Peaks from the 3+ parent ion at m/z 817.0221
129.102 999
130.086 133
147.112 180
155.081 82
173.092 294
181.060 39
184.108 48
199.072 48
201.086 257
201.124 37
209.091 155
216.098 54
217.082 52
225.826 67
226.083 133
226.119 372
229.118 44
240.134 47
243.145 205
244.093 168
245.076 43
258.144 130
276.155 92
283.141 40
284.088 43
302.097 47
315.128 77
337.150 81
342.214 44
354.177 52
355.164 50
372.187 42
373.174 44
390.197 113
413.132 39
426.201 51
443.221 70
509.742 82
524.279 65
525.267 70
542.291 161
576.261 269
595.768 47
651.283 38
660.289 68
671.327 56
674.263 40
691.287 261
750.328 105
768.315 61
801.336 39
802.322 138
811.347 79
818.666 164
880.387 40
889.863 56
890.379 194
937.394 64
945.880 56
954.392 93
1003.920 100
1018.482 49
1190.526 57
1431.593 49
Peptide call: AENKVENETDEGDKAQDGENEK (firm, 99%)
Calculated monoisotopic mass: 2448.0524 Da
Mass error: -3.3 ppm
Bonds covered: 15 of 21
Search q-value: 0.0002
Protein match: SWI/SNF complex subunit SMARCC1 (SMARCC1, Q92922)
Species: Homo sapiens
Neutral mass: 2448.044 Da
Labelled peaks:
129.102 → y1-18
130.086 → y1-17
147.112 → y1
173.092 → a2
199.072 → internal TD-18
201.086 → b2
201.124 → internal VE-28
216.098 → internal EN-28
217.082 → internal TD
226.083 → internal EN-18
229.118 → internal VE
243.145 → internal NK
244.093 → internal EN
245.076 → internal DE
258.144 → y2-18
276.155 → y2
284.088 → internal DEG-18
302.097 → internal DEG
315.128 → b3
342.214 → internal NKV
372.187 → y3-18
373.174 → y3-17
390.197 → y3
426.201 → b4-17
443.221 → b4
509.742 → y9^2
524.279 → b5-18
525.267 → b5-17
542.291 → b5
576.261 → y5
595.768 → y11^2
651.283 → y12-18^2
660.289 → y12^2
671.327 → b6
674.263 → y6-17
691.287 → y6
750.328 → y20^3
768.315 → y14^2
801.336 → y7-18
802.322 → y7-17
811.347 → precursor-17^3
889.863 → y16^2
890.379 → y8
937.394 → b17^2
945.880 → y17-17^2
954.392 → y17^2
1003.920 → y18^2
1018.482 → y9
1190.526 → y11
1431.593 → b13

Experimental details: In terms of species, the sample is from Homo sapiens. Sample details: strain: Expi293F; material: purified recombinant PBAF complex bound to acetylated nucleosome; treatment: DSS cross-linking with ADP-BeF3. The protease here was trypsin. Acquisition: HCD on Q Exactive.